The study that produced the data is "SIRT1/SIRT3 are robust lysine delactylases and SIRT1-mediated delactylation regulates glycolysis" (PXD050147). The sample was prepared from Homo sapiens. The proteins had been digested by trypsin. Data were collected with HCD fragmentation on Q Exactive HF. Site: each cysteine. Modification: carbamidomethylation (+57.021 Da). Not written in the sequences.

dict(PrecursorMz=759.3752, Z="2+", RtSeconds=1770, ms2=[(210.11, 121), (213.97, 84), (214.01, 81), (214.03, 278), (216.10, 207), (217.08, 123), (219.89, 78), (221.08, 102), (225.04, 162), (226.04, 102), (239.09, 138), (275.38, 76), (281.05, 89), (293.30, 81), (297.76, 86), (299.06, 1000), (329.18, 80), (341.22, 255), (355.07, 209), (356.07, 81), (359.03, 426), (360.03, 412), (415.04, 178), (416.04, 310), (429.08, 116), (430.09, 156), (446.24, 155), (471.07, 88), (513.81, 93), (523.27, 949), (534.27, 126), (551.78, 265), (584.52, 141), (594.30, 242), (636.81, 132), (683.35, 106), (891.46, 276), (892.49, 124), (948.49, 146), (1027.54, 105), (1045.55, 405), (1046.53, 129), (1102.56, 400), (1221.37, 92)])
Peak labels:
y4 523.27
y5 +A 594.30
y7 +PK[Lactyl] 891.46
y7++ 446.24
y8 +G 948.49
y9 +P 1045.55
y10 +G 1102.56
y10++ 551.78
b2 +SE 217.08
y9-H2O 1027.54
Candidate sequences:
1) SEAGAGPGPK[Lactyl]ASNFR (prob. 90%)
PTMs: lactylation on K10
Elemental formula: C64H100N20O23
Theoretical neutral mass: 1516.7270 Da
Precursor mass error: +5.8 ppm
Explained intensity: 34%
Bond coverage: 7 of 14
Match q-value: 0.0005
Species: Homo sapiens